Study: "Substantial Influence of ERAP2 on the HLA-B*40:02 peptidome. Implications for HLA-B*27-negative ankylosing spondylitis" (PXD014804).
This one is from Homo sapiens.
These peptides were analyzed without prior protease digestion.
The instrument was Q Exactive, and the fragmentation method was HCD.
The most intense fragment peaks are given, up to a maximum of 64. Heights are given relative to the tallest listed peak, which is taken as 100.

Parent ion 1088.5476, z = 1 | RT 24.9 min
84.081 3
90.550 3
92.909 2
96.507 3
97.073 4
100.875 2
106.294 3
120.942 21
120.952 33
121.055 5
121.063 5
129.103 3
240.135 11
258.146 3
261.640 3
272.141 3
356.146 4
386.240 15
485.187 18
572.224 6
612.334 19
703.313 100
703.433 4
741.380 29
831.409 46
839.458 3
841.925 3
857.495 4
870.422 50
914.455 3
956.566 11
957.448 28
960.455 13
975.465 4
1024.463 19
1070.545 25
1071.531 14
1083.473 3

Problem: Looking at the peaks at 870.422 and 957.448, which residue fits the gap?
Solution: Between the peaks lies a gap of 87.026, matching serine (S), for which the residue mass is 87.032.

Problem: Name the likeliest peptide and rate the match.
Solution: KEKPEEESL (99%)

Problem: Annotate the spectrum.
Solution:
84.081 → immonium K-17
258.146 → b2
356.146 → int. PEE
386.240 → b3
485.187 → int. PEEE
572.224 → int. PEEES
612.334 → b5
703.313 → y6
741.380 → b6
831.409 → y7
870.422 → b7
957.448 → b8
960.455 → y8
1070.545 → precursor-18
1071.531 → precursor-17

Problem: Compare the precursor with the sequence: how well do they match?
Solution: theoretical_mz=1088.5470; error=+0.6 ppm.

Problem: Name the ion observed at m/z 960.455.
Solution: The identity of the m/z 960.455 peak is y8: the last 8 residues (EKPEEESL), charge 1+.